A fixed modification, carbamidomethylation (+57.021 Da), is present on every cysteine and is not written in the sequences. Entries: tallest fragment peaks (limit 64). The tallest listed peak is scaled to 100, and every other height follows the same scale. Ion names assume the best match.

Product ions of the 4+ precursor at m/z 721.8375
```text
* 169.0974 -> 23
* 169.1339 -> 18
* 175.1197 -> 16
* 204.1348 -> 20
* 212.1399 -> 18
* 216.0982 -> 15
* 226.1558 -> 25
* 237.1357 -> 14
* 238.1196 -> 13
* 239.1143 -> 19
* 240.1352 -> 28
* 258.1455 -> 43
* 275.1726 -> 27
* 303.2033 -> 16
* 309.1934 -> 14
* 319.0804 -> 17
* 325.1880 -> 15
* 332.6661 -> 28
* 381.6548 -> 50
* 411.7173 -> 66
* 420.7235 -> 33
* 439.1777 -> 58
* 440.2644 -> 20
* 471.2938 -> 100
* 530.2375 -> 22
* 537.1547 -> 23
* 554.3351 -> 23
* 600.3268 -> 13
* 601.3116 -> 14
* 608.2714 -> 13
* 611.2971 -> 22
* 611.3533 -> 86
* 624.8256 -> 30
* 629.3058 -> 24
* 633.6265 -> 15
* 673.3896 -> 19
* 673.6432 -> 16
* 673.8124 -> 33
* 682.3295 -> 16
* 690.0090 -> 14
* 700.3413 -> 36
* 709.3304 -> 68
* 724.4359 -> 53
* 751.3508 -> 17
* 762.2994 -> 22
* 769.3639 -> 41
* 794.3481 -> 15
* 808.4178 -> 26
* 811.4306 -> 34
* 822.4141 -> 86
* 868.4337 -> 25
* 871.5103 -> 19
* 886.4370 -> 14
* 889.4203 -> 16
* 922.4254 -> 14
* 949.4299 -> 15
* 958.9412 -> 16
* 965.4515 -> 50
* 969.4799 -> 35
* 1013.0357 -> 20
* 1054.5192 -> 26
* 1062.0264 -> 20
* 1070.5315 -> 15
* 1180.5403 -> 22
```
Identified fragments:
- 275.1726: y2+
- 471.2938: y4+
- 709.3304: y6+
- 822.4141: y7+
- 969.4799: y8+
- 1070.5315: y9+
- 1062.0264: y19++
- 889.4203: y23+++
- 537.1547: b4+
- 762.2994: b6+
- 381.6548: b6++
- 608.2714: b11++
- 794.3481: b14++
- 258.1455: y2-NH3+
- 554.3351: y5-H3PO4+
- 611.3533: y6-H3PO4+
- 724.4359: y7-H3PO4+
- 871.5103: y8-H3PO4+
- 1013.0357: y19-H3PO4++
- 439.1777: b4-H3PO4+
- 332.6661: b6-H3PO4++
- 965.4515: b9-CH4SO+
- 949.4299: b17-H2O++
- 169.0974: internal PA
- 216.0982: internal NT
- 226.1558: internal PK
- 319.0804: internal HT[Phospho]
- 325.1880: internal PVQ
Match: AM[Oxidation]HT[Phospho]PKPAVGEEKDINTFLGT[Phospho]PVQK
ID confidence: 99%
Molecular formula: C120H196N32O44P2S
Monoisotopic mass: 2883.3279 Da
Precursor mass error: -2.4 ppm
Observed mass: 2883.321 Da

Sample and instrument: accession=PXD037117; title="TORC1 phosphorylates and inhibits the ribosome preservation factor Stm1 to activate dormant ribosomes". The study covers Saccharomyces cerevisiae and Homo sapiens. Sample conditions: extract: phosphopeptides (Fe(III)-IMAC enrichment). Run on Orbitrap Fusion Lumos.